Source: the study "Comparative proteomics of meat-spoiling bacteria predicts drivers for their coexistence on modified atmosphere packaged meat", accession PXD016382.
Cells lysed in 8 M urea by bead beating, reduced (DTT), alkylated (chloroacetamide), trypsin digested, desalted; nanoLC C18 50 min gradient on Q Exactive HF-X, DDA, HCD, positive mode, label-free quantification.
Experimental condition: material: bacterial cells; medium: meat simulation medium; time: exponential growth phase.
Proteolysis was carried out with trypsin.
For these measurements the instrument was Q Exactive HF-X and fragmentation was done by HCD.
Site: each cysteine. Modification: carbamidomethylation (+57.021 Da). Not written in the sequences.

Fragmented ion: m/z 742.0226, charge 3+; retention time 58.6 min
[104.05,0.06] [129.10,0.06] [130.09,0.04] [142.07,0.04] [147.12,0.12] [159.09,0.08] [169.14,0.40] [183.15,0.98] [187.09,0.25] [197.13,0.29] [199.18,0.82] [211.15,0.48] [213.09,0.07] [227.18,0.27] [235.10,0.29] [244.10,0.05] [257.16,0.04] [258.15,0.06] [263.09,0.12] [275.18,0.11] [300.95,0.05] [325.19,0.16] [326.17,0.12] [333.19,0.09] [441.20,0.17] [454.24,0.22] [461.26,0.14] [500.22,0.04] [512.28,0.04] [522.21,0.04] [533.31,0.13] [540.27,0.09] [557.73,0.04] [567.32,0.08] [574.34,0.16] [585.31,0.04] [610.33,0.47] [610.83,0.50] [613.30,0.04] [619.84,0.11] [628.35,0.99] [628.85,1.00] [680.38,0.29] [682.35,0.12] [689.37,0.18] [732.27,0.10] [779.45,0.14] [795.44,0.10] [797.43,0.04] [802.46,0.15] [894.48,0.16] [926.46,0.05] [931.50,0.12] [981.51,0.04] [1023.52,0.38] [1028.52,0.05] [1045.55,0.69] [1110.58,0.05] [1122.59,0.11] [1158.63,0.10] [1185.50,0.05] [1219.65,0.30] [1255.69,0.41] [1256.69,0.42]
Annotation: imm M at 104.05; y(4) at 500.22; b(10)^2 at 522.21; b(11)^2 at 557.73; y(5) at 613.30; b(7) at 732.27; y(7) at 797.43; y(8) at 926.46; y(10) at 1110.58; b(12) at 1185.50
Candidate: HSSSDAM(ox)PDVAAIEALIQSHE, probability 90%
Precursor error: +15.5 ppm; Share of listed intensity explained: 4%; Bond coverage: 8 of 20; Protein: 5-dehydro-2-deoxygluconokinase (iolC, A0A1D2KH85); Species: Brochothrix thermosphacta; Order not shown by the fragments: H1-M7, P8-V10, A15-L16, Q18-E21
Probable second peptide in the scan: IIPINEIDLWQK (2+), giving y(1) at 147.12; b(2) at 227.18; y(2) at 275.18; y(3) at 461.26; y(4) at 574.34; y(5) at 689.37; y(6) at 802.46; y(7) at 931.50; y(8) at 1045.55; y(9) at 1158.63; y(10) at 1255.69